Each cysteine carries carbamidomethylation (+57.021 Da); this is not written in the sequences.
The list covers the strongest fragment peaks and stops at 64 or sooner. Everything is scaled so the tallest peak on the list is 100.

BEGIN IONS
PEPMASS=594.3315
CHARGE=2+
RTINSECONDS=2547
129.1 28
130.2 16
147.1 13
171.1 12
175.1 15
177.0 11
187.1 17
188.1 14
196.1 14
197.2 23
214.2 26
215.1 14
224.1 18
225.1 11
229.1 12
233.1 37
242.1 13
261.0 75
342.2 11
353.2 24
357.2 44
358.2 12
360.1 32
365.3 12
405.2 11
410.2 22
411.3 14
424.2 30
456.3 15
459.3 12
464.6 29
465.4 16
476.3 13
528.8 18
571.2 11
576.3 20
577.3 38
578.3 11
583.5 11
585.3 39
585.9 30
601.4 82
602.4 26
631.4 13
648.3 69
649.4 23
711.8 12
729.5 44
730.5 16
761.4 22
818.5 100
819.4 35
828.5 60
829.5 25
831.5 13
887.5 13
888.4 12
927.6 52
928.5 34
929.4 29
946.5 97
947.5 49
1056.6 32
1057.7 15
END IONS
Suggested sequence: QLQGLATAMVR
Confidence: 0.99
Elemental formula: C50H90N16O15S; Theoretical neutral mass: 1186.6492 Da; Precursor mass error: -0.7 ppm; Share of listed intensity explained: 38%; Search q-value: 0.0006; Observed mass: 1186.648 Da
Assignments:
m/z 175.1: y1
m/z 214.2: a2
m/z 224.1: b2-H2O
m/z 242.1: b2
m/z 342.2: a3
m/z 353.2: b3-NH3
m/z 405.2: y3
m/z 410.2: b4-NH3
m/z 459.3: y4-NH3
m/z 476.3: y4
m/z 577.3: y5
m/z 578.3: y5 13C
m/z 585.3: precursor-H2O++
m/z 631.4: y6-NH3
m/z 648.3: y6
m/z 649.4: y6 13C
m/z 761.4: y7
m/z 818.5: y8
m/z 819.4: y8 13C
m/z 946.5: y9
m/z 947.5: y9 13C

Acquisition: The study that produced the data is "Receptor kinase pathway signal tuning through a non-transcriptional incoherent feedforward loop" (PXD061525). Sample source (organism): Arabidopsis thaliana. The study asks how CLE45 peptide signalling through the receptor kinase BAM3 regulates its downstream effector MAKR5 in Arabidopsis vascular development. MAKR5-GFP was immunoprecipitated from wild-type or bam3-2 backgrounds after mock or CLE45 treatment in three experiments (roots, seedlings, VISUAL-assay cotyledons). Interactors and MAKR5 phosphorylation were analysed by LC-MS/MS. Experimental condition: treatment: CLE45 peptide; material: roots; dose: 20 nM; time: 3 h treatment; extract: anti-GFP immunoprecipitate, gel lane 15-250 kDa. The sample was digested using trypsin. The experiment used Orbitrap Fusion as its mass spectrometer. Fragment tolerance: 0.5 m/z.